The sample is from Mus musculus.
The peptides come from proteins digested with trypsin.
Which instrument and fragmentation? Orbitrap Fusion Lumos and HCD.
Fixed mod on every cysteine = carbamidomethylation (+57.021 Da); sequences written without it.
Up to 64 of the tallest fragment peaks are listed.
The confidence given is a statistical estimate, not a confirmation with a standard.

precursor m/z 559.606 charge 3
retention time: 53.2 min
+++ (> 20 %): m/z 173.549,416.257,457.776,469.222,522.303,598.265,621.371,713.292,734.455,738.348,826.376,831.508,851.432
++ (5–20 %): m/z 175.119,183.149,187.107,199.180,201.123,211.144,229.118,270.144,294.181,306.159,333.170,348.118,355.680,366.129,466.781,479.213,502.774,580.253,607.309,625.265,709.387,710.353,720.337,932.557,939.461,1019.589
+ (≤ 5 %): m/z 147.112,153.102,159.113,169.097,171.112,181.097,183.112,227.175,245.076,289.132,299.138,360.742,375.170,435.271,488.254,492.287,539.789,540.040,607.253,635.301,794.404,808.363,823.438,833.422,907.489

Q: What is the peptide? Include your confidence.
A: MKDSYLILDEYMR, probability 0.99

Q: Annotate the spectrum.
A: 175.119 (y1) | 199.180 (LI-CO internal) | 201.123 (LD-CO internal) | 227.175 (LI internal) | 229.118 (LD internal) | 245.076 (DE internal) | 289.132 (y2-NH3) | 306.159 (y2) | 348.118 (DSY-H2O internal) | 366.129 (DSY internal) | 375.170 (b3) | 469.222 (y3) | 479.213 (DSYL internal) | 580.253 (y4-H2O) | 598.265 (y4) | 607.253 (b5-H2O) | 625.265 (b5) | 710.353 (a6) | 713.292 (y5) | 720.337 (b6-H2O) | 738.348 (b6) | 808.363 (y6-H2O) | 823.438 (a7) | 826.376 (y6) | 833.422 (b7-H2O) | 851.432 (b7) | 939.461 (y7)
Probable second peptide in the scan: VSTPIVSFIR (2+), giving 187.107 (b2) | 435.271 (y3) | 522.303 (y4) | 621.371 (y5) | 734.455 (y6) | 831.508 (y7) | 932.557 (y8) | 1019.589 (y9)